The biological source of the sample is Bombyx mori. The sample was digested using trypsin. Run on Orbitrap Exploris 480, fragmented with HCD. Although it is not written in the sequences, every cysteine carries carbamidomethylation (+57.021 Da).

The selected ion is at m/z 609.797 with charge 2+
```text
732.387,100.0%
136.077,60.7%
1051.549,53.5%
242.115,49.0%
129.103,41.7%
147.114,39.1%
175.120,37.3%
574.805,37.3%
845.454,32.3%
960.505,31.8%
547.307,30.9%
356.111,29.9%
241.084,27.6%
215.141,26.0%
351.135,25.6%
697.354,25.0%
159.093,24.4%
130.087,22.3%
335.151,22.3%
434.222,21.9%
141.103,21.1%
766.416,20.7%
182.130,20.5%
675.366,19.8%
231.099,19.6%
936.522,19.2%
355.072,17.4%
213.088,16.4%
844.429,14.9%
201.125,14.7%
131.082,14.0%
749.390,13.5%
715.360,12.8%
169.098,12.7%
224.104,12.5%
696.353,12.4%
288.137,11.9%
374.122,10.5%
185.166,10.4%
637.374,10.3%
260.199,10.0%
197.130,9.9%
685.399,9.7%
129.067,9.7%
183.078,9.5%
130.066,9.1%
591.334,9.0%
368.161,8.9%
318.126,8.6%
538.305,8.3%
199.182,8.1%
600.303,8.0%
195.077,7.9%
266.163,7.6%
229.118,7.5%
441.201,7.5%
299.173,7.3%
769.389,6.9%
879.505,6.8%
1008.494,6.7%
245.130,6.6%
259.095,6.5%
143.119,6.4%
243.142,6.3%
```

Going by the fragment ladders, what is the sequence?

From precursor m/z 609.797 and charge 2+, the neutral mass comes to 1217.579 Da.

y series from the C-terminal end, starting value H2O + H+ (19.018):
y1 175.120: +156.102 = R
y2 335.151: +160.031 = C(+57.02)
y3 434.222: +99.071 = V
y4 547.307: +113.085 = L/I
y5 675.366: +128.059 = Q
y6 732.387: +57.021 = G
y8 960.505: +228.118 = a gap (could be D + L/I, or E + V, in either order)
Last y ion to MH+: 258.08 = possibly E + E

b series | from N-terminus | start H+ (1.007):
b2 259.095: +258.088 = possibly E + E
b3 374.122: +115.027 = D

From b 374.122, y 732.387 and the neutral mass: 113.09 = L/I

That gives [258.088]DLGQLVCR; these steps do not settle the rest. Read L as L or I.

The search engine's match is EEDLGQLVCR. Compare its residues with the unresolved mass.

- EE: calculated 258.085, observed 258.088
The whole peptide comes to 1217.571 Da, against 1217.579 measured.

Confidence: very high
Explained peaks: 175.120 is y1 | 231.099 is a2 | 241.084 is b2-H2O | 259.095 is b2 | 299.173 is internal LGQ | 318.126 is y2-NH3 | 335.151 is y2 | 356.111 is b3-H2O | 374.122 is b3 | 434.222 is y3 | 547.307 is y4 | 675.366 is y5 | 715.360 is y6-NH3 | 732.387 is y6 | 960.505 is y8
Further peaks fit a co-eluting peptide: APDGLEVTYVR (2+), giving 169.098 is b2 | 538.305 is y4 | 637.374 is y5 | 766.416 is y6 | 879.505 is y7 | 936.522 is y8 | 1051.549 is y9